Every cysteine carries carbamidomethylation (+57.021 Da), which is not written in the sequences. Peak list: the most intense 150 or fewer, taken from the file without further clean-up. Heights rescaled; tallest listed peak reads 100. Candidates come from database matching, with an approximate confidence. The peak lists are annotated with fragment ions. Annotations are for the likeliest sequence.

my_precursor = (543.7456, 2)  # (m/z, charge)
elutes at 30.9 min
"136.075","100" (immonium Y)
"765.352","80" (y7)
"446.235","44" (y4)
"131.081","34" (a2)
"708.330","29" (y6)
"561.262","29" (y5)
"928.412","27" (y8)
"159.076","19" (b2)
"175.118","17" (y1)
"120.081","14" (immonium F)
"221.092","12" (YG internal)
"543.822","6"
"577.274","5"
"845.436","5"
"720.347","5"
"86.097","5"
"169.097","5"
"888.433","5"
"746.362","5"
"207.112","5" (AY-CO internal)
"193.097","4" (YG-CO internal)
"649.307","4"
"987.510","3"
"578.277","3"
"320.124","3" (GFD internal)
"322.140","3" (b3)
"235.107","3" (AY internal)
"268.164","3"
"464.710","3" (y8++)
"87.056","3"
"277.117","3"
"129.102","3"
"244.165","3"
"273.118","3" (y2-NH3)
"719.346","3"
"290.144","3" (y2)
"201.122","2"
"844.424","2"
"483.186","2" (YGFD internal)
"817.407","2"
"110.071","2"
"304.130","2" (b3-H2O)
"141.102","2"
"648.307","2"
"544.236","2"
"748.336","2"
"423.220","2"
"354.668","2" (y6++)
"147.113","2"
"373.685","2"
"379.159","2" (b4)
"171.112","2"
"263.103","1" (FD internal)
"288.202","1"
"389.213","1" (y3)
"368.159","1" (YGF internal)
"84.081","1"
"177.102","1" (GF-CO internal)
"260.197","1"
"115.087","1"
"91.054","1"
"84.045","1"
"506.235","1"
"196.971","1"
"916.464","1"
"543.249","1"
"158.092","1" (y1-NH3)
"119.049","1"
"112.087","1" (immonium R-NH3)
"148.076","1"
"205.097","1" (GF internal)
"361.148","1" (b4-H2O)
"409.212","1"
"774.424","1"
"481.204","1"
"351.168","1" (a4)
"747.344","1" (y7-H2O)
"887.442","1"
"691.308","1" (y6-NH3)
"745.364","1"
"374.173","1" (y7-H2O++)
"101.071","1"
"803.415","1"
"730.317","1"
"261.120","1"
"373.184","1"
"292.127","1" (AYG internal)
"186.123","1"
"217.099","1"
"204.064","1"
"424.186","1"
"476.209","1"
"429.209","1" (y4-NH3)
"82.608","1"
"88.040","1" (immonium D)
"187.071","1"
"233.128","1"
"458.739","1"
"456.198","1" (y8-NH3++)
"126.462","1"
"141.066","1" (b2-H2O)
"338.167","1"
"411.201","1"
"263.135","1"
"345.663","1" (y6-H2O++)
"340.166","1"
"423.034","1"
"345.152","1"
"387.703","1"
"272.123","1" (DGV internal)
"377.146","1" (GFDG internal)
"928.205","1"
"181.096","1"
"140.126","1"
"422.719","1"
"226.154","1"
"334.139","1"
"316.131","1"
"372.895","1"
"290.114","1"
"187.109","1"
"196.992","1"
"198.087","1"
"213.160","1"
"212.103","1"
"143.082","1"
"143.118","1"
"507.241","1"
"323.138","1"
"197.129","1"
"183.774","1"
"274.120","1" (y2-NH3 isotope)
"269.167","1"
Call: SAYGFDGVDR
Certainty: 99%
Next best: -
Mods: none | Calculated monoisotopic mass: 1085.4778 Da | Precursor mass error: -1.0 ppm | Protein: L-lactate dehydrogenase (cytochrome) (SMACR_00944, A0A8S8ZPE8) | Position in protein: 424-433 | Organism: Sordaria macrospora | Precursor neutral mass: 1085.477 Da

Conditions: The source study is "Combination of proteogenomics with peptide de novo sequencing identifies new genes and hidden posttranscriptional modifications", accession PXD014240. Material from Sordaria macrospora was analysed. Recorded for this sample: strain: R19027 (wild type); genotype: wild type; genome: PRJNA391581; material: mycelium; time: 7 days; medium: BMM liquid medium; method: trypsin digestion, pH 8. The peptides come from proteins digested with trypsin.